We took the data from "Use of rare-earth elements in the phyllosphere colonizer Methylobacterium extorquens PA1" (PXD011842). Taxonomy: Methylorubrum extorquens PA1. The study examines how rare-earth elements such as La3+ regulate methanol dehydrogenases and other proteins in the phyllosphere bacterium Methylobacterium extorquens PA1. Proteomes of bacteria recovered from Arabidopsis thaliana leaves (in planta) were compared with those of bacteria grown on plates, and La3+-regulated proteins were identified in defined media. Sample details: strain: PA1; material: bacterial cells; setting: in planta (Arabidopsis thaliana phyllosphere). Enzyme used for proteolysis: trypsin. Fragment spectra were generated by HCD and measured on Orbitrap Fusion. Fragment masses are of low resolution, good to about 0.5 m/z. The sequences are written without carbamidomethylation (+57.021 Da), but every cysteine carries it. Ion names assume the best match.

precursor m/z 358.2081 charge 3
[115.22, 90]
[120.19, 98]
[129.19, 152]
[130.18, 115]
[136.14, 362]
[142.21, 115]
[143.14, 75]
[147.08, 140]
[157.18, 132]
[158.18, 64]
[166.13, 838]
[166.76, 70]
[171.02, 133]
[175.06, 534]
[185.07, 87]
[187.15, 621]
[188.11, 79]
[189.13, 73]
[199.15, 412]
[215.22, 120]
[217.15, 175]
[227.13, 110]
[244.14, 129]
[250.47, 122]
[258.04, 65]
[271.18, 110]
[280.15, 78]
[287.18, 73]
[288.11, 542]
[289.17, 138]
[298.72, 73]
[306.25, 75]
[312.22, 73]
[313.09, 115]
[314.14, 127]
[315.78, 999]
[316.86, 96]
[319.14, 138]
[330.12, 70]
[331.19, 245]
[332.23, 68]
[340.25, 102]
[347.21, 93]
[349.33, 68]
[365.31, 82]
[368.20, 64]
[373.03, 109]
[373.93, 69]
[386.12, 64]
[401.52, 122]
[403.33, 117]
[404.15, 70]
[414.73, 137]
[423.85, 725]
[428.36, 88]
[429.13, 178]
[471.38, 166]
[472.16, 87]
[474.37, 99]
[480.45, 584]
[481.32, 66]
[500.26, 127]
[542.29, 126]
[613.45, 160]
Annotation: 175.06 is y1, 331.19 is y2, 166.13 is y2^2, 280.15 is y4^2, 187.15 is y4^3, 315.78 is y5^2, 423.85 is y7^2, 480.45 is y8^2, 227.13 is b2, 199.15 is a2, 314.14 is b6^2 or y2-17
Sequences that fit:
1) ILTDALDRR	99%
PTMs: none | Chemical formula: C45H81N15O15 | Monoisotopic mass: 1071.6037 Da | Matched intensity: 46% | Cleavages seen: 6 of 8 | Residues the ladder does not order: T3-D4, L6-D7